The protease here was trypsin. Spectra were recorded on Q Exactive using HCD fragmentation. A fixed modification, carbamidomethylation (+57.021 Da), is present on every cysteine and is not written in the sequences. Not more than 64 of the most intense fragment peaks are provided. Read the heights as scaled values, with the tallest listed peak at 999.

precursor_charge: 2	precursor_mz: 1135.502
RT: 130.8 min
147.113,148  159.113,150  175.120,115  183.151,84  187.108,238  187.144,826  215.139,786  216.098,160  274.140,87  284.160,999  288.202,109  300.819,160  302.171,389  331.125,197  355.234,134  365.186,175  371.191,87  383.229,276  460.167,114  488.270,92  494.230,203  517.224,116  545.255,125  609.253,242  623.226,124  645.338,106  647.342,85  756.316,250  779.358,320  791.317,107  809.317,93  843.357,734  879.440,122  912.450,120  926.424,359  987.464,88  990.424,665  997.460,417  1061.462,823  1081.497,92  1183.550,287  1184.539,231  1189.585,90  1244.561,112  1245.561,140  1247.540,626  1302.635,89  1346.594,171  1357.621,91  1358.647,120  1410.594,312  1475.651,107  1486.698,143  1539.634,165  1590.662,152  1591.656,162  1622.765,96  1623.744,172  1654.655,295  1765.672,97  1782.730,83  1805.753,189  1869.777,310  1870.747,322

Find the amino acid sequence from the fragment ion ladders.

Neutral precursor mass: 2268.989 Da, from m/z 1135.502 at charge 2+.

Here is the y series, read from the C-terminus and starting from water plus a proton (19.018):
y1 147.113: +128.095 = K
y3 365.186: +218.073 = possibly A + M(+15.99), or M + S
y4 494.230: +129.044 = E
y5 609.253: +115.023 = D
y6 756.316: +147.063 = F
y7 843.357: +87.041 = S
y8 990.424: +147.067 = F
y9 1061.462: +71.038 = A
y10 1247.540: +186.078 = W
y11 1410.594: +163.054 = Y
y12 1539.634: +129.040 = E
y13 1654.655: +115.021 = D
y14 1782.730: +128.075 = Q
y15 1869.777: +87.047 = S
Gap between the last y ion and the whole peptide (MH+): 400.22 = unidentified residues

b ladder as read from the N-terminus, with a proton (1.007) as the base:
b2 215.139: +214.132 = possibly L/I + T
b3 302.171: +87.032 = S
b? 488.270: +186.099 = possibly W, or S + V

The complement of y 1869.777 lies 99.06 from b 302.171: V

That gives (214.132 Da)SVSQDEYWAFSFDE(218.073 Da)K; these steps do not settle the rest.

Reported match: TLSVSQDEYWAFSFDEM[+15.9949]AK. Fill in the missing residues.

214.132 = TL (calculated 214.132)
218.073 = M[+15.9949]A (calculated 218.073)
Peptide mass: 2268.989 Da (calculated).

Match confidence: 99%
Marked peaks: y1 at 147.113, int(SV-28) at 159.113, int(SV) at 187.108, a2 at 187.144, b2 at 215.139, int(SQ) at 216.098, int(SVS) at 274.140, b3-18 at 284.160, b3 at 302.171, int(SQD) at 331.125, y3 at 365.186, b4-18 at 383.229, int(SQDE) at 460.167, b5 at 488.270, y4 at 494.230, y5-64 at 545.255, y5 at 609.253, y6 at 756.316, y7-64 at 779.358, y7 at 843.357, y8-64 at 926.424, y8 at 990.424, y9-64 at 997.460, y9 at 1061.462, y10 at 1247.540, y11 at 1410.594, y12-64 at 1475.651, y12 at 1539.634, y13 at 1654.655, y14 at 1782.730, y15-64 at 1805.753, y15 at 1869.777